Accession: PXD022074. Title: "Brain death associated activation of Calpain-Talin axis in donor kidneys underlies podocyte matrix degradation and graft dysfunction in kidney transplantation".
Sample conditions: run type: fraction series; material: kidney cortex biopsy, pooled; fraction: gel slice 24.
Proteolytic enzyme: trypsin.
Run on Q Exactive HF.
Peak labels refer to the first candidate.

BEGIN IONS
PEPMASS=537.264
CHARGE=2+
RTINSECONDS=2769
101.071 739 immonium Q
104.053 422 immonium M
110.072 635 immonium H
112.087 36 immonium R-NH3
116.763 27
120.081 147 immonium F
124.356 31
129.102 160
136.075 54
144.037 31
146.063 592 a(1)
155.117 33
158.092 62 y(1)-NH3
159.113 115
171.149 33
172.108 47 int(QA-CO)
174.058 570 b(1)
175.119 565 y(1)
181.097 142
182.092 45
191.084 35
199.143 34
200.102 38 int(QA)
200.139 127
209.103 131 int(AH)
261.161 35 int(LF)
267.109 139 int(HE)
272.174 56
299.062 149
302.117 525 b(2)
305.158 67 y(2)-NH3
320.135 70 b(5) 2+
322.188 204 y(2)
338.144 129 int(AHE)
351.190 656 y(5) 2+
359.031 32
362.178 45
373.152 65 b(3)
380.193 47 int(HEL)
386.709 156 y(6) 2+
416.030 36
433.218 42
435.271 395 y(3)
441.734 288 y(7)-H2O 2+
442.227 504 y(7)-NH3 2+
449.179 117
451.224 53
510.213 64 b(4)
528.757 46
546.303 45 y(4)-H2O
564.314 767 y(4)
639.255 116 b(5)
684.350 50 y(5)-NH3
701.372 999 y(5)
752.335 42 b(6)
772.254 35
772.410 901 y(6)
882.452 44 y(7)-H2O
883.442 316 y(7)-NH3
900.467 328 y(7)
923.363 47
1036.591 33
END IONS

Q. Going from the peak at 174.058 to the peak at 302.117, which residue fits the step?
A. Observed 128.059, residue mass 128.059, matched to glutamine (Q).

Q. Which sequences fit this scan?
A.
1. [Acetyl]-MQAHELFR (almost certain, 99%)

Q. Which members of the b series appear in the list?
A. b1, b2, b3, b4, b5 and b6.